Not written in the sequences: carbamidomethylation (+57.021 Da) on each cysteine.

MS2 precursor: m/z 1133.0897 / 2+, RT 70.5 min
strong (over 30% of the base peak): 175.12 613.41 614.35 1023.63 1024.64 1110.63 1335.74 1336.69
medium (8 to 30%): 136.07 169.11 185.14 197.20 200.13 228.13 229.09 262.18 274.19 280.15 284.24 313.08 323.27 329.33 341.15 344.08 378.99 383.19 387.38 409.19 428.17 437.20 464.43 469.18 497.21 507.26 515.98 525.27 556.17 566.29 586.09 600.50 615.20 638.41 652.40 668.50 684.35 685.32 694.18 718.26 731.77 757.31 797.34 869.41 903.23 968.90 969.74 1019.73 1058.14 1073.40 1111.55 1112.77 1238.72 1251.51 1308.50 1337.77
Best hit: LNTPVSGSSSPGASPELAPELVR (prob. 0.99)
Chemical formula: C97H161N27O35; Share of listed intensity explained: 51%; From protein: L-lysine-epsilon aminotransferase (lat, I7FH82); Protein positions: 5-27; Taxon: Mycolicibacterium smegmatis; Cleavage: one end was not made by the enzyme; Order taken from the database: L1-N2, P4-V5, S6-S10, G12-A13, P15-L17, P19-E20
Fragment annotation: y(1) 175.12, a(2) 200.13, b(2) 228.13, y(2) 274.19, b(3) 329.33, y(3) 387.38, b(4)-NH3 409.19, b(5)-H2O 507.26, b(5) 525.27, y(5) 613.41, y(5) isotope 614.35, b(7)-NH3 652.40, y(13)²⁺ 668.50, y(6) 684.35, y(21)²⁺ 1019.73, y(9) 1023.63, y(9) isotope 1024.64, y(10) 1110.63, y(10) isotope 1111.55, y(12) 1238.72, y(13) 1335.74, y(13) isotope 1336.69

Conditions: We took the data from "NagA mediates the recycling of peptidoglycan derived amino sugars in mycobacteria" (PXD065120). The sample under study is from Mycolicibacterium smegmatis. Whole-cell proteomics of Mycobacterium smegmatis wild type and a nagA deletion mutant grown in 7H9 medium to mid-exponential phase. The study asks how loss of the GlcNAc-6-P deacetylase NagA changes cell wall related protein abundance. For digestion, trypsin was used. Recorded on Orbitrap Fusion. Fragment tolerance: 0.5 m/z.